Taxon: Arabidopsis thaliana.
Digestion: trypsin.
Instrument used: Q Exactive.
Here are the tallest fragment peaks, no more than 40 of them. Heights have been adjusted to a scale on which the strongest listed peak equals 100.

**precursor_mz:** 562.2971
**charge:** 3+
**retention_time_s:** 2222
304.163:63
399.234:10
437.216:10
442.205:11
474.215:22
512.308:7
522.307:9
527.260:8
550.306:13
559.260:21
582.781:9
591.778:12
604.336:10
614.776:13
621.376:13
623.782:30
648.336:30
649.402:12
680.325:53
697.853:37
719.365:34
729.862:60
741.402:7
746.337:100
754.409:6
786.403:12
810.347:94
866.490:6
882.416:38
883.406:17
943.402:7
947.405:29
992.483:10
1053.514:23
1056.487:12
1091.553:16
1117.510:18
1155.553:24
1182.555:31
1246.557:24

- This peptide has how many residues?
  Number of residues: 14.

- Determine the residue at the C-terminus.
  Arginine (R).

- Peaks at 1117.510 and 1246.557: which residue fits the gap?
  The gap is 129.047, which matches glutamate (E), residue mass 129.043.

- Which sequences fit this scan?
  ILVIEGLHPM(ox)FDER (high, 99%)

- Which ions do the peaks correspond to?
  y2 304.163 | EGLH internal 437.216 | y7++ 474.215 | y9-CH4SO++ 527.260 | y9++ 559.260 | y10-H2O++ 614.776 | y10++ 623.782 | y11++ 680.325 | y12++ 729.862 | y13++ 786.403 | y6 810.347 | y7-CH4SO 883.406 | y7 947.405 | y9-CH4SO 1053.514 | y9 1117.510 | y10-CH4SO 1182.555 | y10 1246.557

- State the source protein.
  Phosphoribulokinase, chloroplastic (At1g32060, P25697), residues 166 to 179.

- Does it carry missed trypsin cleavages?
  None.

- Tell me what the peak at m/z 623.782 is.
  You are looking at y10++ at m/z 623.782, which corresponds to the last 10 residues (EGLHPMFDER), charge 2+.